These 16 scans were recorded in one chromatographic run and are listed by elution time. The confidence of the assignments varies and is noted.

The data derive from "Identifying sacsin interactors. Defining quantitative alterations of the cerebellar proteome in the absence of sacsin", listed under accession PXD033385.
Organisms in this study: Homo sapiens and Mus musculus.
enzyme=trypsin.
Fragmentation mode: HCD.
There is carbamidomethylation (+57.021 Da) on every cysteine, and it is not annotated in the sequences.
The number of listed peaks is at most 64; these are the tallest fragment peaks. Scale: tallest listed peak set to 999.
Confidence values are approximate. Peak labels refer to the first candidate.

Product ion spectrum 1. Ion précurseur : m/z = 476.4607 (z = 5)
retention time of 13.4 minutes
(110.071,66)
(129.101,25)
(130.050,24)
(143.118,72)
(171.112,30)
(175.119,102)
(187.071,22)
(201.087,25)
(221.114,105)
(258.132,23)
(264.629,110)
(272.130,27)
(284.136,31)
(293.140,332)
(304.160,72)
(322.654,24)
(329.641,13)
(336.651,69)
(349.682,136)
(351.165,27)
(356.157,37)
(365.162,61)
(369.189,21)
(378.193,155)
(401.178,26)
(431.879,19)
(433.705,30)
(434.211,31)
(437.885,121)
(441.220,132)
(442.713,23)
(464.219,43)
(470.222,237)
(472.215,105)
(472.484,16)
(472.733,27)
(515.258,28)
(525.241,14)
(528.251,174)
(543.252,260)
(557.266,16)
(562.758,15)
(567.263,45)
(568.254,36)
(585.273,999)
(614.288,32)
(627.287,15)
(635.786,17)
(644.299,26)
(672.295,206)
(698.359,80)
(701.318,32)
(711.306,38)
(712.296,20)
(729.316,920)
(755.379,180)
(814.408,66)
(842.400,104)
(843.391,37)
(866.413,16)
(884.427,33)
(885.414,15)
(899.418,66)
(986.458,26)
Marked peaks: nothing assigned
Best hit: not identified
Seems to contain ions of: DREAAEGLGSHER, charge 3, m/z 476.23; its peaks: 175.119 is y(1), 304.160 is y(2), 401.178 is b(3), 441.220 is y(3), 472.215 is b(4), 528.251 is y(4), 543.252 is b(5), 585.273 is y(5), 672.295 is b(6), 698.359 is y(6), 729.316 is b(7), 755.379 is y(7), 842.400 is b(8), 884.427 is y(8), 899.418 is b(9), 986.458 is b(10)

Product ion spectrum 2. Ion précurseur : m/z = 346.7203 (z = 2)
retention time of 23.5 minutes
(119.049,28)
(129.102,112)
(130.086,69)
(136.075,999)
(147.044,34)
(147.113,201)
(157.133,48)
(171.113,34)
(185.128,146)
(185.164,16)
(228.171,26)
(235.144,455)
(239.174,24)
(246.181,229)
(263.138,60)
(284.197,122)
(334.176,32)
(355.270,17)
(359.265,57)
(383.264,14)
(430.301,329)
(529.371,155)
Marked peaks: nothing assigned
Best hit: unassigned

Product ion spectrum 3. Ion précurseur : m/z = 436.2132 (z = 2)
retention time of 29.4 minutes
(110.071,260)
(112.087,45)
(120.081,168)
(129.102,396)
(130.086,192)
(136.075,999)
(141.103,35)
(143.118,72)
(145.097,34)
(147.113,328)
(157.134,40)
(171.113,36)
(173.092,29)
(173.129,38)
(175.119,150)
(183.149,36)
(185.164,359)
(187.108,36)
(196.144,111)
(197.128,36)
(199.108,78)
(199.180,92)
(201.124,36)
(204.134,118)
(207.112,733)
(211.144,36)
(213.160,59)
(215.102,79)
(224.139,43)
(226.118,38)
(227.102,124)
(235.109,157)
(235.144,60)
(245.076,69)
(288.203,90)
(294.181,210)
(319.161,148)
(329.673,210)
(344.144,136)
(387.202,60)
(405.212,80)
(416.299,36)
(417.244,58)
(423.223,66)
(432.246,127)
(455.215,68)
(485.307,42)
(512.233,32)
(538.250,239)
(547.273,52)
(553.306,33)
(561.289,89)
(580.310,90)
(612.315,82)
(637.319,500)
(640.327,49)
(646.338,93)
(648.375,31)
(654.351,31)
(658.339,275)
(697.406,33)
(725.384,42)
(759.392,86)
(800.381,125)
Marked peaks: 147.113 is y(1) +K, 294.181 is y(2) +F, 423.223 is y(3) +E, 538.250 is y(4) +D, 637.319 is y(5) +V, 319.161 is y(5) 2+, 800.381 is y(6) +Y, 235.109 is b(2) +AY, 129.102 is y(1)-H2O, 130.086 is y(1)-NH3, 405.212 is y(3)-H2O, 207.112 is a(2), 187.108 is internal VD-CO, 215.102 is internal VD, 245.076 is internal DE, 344.144 is internal VDE, 120.081 is F immonium, 136.075 is Y immonium
Best hit: AYVDEFK
Certainty: very likely
Precursor error: -0.6 ppm
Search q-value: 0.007

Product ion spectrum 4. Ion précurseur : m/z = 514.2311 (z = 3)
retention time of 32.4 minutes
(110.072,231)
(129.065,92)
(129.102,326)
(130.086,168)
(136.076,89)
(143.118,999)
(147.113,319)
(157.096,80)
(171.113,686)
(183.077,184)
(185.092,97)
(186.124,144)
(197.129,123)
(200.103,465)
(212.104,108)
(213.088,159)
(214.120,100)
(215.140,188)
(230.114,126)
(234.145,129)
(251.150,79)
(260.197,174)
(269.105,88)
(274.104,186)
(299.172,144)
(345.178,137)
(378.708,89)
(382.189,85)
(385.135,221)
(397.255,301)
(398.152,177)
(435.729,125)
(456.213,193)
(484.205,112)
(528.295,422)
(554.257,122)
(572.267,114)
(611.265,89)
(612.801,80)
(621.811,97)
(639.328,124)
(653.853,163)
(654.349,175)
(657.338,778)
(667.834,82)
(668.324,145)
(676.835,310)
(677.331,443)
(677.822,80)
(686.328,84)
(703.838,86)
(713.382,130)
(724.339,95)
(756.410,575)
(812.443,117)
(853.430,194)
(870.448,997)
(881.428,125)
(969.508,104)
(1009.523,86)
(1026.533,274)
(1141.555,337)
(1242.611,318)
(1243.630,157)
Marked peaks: nothing assigned
Best hit: no reliable match

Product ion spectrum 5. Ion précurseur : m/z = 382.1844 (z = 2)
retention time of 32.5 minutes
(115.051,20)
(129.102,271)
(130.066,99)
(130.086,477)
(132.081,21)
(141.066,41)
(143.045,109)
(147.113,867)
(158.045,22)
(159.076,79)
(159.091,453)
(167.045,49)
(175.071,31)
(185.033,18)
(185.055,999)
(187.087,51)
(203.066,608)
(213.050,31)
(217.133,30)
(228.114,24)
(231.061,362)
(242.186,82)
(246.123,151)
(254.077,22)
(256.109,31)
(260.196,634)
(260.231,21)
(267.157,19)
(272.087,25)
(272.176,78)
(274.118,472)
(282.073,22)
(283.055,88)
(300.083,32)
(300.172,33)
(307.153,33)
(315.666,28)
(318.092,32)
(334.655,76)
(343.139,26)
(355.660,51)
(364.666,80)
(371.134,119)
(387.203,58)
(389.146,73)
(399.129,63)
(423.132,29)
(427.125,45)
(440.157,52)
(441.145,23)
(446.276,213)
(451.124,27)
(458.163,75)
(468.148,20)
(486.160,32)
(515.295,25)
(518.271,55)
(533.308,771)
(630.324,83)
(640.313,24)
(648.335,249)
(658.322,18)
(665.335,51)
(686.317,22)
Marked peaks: nothing assigned
Best hit: no reliable match

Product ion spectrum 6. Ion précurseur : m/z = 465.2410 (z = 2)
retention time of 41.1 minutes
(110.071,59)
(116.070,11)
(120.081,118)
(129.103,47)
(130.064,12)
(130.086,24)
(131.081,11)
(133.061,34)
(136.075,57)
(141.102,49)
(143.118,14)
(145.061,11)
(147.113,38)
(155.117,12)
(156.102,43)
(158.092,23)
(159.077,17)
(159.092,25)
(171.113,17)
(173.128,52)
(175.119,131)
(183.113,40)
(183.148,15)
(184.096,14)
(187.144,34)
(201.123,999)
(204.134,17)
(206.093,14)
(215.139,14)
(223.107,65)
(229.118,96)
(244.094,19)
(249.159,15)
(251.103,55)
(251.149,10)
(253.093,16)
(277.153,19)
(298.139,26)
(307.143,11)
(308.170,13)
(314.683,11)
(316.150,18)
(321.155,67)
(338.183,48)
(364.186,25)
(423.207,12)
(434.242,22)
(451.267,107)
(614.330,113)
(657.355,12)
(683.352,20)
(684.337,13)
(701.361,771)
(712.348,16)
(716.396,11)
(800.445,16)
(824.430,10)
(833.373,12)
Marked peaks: 175.119 is y(1) +R, 338.183 is y(2) +Y, 451.267 is y(3) +L, 614.330 is y(4) +Y, 701.361 is y(5) +S, 229.118 is b(2) +DI, 316.150 is b(3) +S, 158.092 is y(1)-NH3, 321.155 is y(2)-NH3, 434.242 is y(3)-NH3, 683.352 is y(5)-H2O, 684.337 is y(5)-NH3, 298.139 is b(3)-H2O, 201.123 is a(2), 223.107 is internal SY-CO, 249.159 is internal YL-CO, 251.103 is internal SY, 277.153 is internal YL, 364.186 is internal ISY, 136.075 is Y immonium
Best hit: DISYLYR
Certainty: very likely
Precursor error: +2.2 ppm
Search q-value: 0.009

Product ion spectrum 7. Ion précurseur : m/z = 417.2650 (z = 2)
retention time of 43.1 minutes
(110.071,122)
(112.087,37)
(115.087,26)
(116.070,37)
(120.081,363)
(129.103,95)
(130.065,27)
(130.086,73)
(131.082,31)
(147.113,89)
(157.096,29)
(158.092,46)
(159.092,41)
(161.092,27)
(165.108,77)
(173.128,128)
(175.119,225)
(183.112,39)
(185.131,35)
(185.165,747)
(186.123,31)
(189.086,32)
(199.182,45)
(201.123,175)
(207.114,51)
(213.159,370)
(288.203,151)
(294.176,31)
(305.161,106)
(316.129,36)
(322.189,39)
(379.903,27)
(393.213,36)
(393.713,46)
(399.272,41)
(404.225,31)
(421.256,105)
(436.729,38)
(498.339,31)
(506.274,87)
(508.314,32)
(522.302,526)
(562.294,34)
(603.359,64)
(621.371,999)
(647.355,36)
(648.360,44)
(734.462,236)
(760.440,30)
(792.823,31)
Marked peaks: 175.119 is y(1) +R, 322.189 is y(2) +F, 421.256 is y(3) +V, 522.302 is y(4) +T, 621.371 is y(5) +V, 734.462 is y(6) +L, 213.159 is b(2) +VL, 158.092 is y(1)-NH3, 305.161 is y(2)-NH3, 404.225 is y(3)-NH3, 603.359 is y(5)-H2O, 185.165 is a(2), 173.128 is internal VT-CO, 183.112 is internal VT-H2O, 201.123 is internal VT, 112.087 is R-NH3 immonium, 120.081 is F immonium
Best hit: VLVTVFR
Certainty: near certain
Precursor error: -1.9 ppm
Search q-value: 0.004

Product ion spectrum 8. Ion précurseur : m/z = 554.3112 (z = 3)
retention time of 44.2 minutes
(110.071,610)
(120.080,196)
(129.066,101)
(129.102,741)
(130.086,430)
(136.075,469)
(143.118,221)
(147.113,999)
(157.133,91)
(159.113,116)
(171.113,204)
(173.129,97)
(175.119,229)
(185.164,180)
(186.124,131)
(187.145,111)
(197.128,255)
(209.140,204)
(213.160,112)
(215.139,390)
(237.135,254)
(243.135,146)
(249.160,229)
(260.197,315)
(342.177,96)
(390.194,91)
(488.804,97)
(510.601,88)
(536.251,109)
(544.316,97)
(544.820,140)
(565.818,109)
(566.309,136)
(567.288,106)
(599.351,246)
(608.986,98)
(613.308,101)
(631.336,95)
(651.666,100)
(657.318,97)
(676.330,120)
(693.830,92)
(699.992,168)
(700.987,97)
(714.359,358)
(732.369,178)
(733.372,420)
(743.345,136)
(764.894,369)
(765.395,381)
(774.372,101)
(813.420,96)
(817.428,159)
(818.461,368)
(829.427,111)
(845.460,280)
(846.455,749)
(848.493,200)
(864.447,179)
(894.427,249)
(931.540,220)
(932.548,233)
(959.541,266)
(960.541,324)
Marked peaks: 147.113 is y(1) +K, 714.359 is y(6), 813.420 is y(7) +V, 213.160 is b(2) +IV, 848.493 is b(8), 129.102 is y(1)-H2O, 130.086 is y(1)-NH3, 185.164 is a(2), 342.177 is internal NAVG, 110.071 is H immonium
Best hit: IVHILSNAVGEIHMK
Certainty: toss-up

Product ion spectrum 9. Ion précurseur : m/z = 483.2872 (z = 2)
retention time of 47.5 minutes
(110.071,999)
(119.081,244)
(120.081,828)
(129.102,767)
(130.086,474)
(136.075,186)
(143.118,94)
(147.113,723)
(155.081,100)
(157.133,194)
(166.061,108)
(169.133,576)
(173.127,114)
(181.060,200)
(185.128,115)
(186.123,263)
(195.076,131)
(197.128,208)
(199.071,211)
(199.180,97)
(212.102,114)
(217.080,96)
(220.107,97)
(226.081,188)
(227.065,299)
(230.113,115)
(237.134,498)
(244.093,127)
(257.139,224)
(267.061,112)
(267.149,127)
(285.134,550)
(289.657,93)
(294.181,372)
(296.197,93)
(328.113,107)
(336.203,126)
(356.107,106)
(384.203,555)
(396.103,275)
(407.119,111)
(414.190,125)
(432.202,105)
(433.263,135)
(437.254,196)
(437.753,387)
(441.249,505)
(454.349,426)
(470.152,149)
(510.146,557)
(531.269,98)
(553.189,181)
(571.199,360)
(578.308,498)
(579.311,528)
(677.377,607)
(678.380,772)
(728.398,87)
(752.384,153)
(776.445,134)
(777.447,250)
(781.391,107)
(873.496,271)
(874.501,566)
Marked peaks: nothing assigned
Best hit: unassigned

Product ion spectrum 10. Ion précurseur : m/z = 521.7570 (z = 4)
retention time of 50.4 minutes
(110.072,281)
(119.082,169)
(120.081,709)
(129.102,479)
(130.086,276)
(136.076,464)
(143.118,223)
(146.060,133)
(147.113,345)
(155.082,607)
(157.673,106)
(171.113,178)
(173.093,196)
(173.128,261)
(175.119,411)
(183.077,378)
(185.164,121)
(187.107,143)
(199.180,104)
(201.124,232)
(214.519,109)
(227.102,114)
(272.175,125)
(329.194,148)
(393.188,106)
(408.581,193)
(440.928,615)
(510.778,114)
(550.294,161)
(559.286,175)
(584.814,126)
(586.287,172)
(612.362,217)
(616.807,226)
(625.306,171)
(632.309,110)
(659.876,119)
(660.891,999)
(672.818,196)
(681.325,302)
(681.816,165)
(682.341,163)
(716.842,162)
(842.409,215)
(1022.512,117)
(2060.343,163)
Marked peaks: nothing assigned
Best hit: none found

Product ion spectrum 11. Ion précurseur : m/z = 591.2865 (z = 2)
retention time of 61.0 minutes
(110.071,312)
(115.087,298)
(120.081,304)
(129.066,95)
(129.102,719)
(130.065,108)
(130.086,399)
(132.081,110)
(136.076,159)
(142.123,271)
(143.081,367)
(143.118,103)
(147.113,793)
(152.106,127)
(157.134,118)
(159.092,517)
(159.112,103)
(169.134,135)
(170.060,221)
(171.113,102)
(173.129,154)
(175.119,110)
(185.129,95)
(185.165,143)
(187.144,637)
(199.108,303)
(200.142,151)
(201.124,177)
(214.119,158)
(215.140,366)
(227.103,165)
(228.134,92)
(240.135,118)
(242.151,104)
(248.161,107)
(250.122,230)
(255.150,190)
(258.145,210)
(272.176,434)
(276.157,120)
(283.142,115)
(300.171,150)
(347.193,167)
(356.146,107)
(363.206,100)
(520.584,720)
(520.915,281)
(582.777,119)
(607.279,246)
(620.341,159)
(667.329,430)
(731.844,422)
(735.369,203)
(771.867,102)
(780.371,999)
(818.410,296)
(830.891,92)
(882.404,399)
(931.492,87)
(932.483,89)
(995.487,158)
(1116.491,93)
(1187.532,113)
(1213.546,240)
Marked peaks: nothing assigned
Best hit: none found

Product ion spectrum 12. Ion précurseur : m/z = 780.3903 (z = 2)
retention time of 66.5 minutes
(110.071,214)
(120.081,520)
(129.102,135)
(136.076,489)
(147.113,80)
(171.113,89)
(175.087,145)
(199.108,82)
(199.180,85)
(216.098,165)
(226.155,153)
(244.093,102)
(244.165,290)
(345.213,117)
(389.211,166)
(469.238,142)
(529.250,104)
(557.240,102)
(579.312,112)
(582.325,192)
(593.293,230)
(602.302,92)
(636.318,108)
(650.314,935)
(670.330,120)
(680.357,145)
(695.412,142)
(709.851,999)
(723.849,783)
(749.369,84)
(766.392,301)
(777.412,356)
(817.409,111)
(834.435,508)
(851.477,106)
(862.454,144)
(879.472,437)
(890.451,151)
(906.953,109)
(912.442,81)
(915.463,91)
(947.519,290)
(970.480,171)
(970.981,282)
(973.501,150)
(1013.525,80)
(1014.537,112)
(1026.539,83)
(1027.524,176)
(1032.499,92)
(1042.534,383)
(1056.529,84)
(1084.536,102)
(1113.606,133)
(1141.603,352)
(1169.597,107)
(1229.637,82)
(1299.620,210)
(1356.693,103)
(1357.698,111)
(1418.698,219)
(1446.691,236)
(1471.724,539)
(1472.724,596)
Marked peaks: nothing assigned
Best hit: none found

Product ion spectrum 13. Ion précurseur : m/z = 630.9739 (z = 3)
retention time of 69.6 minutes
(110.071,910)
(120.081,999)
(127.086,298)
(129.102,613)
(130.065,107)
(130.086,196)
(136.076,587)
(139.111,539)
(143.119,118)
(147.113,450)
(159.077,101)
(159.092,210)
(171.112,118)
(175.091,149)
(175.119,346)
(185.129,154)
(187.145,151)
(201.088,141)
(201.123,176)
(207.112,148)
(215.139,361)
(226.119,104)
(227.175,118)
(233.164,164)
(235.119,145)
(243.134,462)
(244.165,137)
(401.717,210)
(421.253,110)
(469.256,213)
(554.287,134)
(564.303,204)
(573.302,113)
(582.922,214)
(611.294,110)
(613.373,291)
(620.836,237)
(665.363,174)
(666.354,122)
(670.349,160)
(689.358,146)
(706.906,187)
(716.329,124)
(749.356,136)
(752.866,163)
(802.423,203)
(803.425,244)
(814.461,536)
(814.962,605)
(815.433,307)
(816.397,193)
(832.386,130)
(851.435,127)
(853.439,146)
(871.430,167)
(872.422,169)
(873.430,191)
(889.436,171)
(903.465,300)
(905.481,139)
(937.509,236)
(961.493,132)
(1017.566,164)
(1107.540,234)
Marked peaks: nothing assigned
Best hit: no reliable match

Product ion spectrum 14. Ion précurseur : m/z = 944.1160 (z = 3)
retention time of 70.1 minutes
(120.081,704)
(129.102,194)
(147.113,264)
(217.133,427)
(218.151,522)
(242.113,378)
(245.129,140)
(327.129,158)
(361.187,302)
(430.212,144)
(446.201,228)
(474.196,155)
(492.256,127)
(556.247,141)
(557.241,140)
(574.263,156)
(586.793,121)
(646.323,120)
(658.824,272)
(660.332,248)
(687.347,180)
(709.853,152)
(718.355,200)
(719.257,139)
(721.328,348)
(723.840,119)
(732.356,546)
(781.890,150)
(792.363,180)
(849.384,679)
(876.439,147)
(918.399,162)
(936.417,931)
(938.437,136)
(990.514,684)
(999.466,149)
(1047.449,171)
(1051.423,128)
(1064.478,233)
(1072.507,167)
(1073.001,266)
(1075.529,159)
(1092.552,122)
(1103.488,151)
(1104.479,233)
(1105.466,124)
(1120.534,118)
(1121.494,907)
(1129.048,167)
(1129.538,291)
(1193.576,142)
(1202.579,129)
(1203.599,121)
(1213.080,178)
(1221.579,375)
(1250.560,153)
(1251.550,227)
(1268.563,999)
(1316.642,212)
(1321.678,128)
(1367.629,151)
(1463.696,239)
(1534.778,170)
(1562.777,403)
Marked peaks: nothing assigned
Best hit: unidentified

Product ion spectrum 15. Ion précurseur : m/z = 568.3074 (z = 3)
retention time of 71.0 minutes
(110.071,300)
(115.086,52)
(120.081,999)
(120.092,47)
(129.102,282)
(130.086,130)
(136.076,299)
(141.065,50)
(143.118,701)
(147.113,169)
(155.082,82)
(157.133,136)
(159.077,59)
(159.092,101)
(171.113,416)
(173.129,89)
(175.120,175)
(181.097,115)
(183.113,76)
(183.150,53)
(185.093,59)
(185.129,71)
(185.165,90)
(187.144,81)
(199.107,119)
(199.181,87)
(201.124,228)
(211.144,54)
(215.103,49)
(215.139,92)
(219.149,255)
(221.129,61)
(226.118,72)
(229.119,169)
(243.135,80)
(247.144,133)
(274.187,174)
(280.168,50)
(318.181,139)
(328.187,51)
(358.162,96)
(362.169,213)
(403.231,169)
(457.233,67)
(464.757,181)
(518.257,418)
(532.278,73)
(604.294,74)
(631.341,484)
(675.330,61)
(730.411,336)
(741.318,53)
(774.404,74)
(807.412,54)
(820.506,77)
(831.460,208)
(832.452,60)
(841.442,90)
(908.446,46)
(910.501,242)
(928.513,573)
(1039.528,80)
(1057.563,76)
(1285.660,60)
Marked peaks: nothing assigned
Best hit: none found
Seems to contain ions of: AVFVDLEPTVIDEVR, charge 3, m/z 567.97; its peaks: 171.113 is b(2), 175.120 is y(1), 274.187 is y(2), 318.181 is b(3), 403.231 is y(3), 518.257 is y(4), 532.278 is b(5), 631.341 is y(5), 730.411 is y(6), 774.404 is b(7), 831.460 is y(7), 928.513 is y(8), 1285.660 is y(11)

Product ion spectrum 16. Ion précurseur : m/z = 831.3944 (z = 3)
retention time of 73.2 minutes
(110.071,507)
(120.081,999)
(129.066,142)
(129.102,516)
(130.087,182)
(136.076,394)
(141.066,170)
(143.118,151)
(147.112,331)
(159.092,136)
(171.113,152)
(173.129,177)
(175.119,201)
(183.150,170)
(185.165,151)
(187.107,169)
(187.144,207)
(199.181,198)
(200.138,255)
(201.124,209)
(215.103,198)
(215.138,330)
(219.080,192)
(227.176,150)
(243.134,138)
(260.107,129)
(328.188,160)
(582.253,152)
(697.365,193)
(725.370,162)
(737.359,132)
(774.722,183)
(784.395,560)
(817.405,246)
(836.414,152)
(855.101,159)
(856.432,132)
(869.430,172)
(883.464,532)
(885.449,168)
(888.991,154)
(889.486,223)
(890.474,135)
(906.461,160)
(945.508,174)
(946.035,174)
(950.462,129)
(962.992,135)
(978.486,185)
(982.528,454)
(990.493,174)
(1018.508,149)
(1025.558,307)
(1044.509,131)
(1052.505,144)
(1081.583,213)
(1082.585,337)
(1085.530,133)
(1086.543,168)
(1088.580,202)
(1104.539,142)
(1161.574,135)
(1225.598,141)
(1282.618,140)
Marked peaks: nothing assigned
Best hit: no peptide assigned